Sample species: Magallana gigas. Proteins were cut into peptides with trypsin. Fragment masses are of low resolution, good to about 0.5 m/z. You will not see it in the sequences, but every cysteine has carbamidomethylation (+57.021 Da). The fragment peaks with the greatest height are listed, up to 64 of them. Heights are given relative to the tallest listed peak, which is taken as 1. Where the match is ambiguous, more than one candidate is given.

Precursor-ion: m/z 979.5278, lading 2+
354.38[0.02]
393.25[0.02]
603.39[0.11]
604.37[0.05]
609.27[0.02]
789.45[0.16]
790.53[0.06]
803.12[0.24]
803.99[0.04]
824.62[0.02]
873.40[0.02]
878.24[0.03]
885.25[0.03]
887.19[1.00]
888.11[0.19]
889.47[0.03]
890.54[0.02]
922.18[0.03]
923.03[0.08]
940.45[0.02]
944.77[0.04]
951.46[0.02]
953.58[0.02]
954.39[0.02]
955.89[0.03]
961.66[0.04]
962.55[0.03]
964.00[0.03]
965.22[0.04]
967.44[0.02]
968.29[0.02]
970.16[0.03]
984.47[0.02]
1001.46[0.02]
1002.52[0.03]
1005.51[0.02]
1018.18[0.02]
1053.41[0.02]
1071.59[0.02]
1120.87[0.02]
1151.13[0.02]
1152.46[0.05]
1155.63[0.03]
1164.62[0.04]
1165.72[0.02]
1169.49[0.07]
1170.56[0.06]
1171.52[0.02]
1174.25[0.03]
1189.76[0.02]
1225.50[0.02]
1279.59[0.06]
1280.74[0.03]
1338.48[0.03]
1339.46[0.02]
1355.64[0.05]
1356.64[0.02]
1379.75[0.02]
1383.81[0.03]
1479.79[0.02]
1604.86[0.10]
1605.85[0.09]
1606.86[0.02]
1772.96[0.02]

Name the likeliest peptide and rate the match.
NAPAPEVDYLVWPIVFK
Match probability: 0.99
Alternative assignments: n/a

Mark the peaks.
393.25 y3; 603.39 y5; 789.45 y6; 1001.46 y8; 1164.62 y9; 1279.59 y10; 1604.86 y13; 803.12 y13²⁺; 1772.96 y15; 887.19 y15²⁺; 1169.49 b11; 1355.64 b12; 984.47 y8-NH3; 1053.41 b10-NH3; 1152.46 b11-NH3; 604.37 y5+i; 790.53 y6+i; 1165.72 y9+i; 1170.56 b11+i; 1280.74 y10+i; 1356.64 b12+i; 1605.85 y13+i